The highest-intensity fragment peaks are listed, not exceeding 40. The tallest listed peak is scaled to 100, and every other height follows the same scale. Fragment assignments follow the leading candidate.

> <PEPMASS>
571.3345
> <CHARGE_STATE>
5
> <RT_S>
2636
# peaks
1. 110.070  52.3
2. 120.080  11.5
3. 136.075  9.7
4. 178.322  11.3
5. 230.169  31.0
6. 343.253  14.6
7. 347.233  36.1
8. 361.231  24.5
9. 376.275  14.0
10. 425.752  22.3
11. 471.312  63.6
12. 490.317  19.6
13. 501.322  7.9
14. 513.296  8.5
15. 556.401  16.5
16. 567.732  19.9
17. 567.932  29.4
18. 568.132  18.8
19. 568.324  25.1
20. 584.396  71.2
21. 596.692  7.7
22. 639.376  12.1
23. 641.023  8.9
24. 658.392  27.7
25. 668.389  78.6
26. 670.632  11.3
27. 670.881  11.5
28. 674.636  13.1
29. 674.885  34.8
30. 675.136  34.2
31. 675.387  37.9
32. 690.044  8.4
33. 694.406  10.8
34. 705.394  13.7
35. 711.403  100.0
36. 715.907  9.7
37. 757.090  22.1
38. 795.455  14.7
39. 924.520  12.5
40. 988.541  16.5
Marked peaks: 376.28 y1; 490.32 y3; 694.41 y5; 795.46 y6; 658.39 y8++; 715.91 y9++; 596.69 y10+++; 639.38 y11+++; 668.39 y12+++; 711.40 y13+++; 757.09 y14+++; 343.25 b1; 471.31 b2; 584.40 b3; 361.23 b4++; 425.75 b5++; 513.30 b9+++; 556.40 a3; 567.73 precursor-H2O^5; 567.93 precursor-NH3^5; 110.07 imm(H); 120.08 imm(F); 136.08 imm(Y); 230.17 intact tag; 568.13 precursor-NH3^5 iso1
Peptide call: (tmt)-LQLHESQK(tmt)DYK(tmt)TGFGGK(tmt) (prob. 0.99)
Error: -0.2 ppm
Intensity explained: 72%
Bonds covered: 13 of 16
Taxon: Homo sapiens
Observed mass: 2851.636 Da
Order not shown by the fragments: Y10-K11, G13-F14

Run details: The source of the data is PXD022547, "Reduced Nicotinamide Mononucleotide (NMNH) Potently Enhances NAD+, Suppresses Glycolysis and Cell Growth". Organism of origin: Homo sapiens. Recorded for this sample: material: cultured cells. The protein sample was treated with trypsin for digestion. The mass spectrometer used was Orbitrap Fusion Lumos, with HCD as the fragmentation method.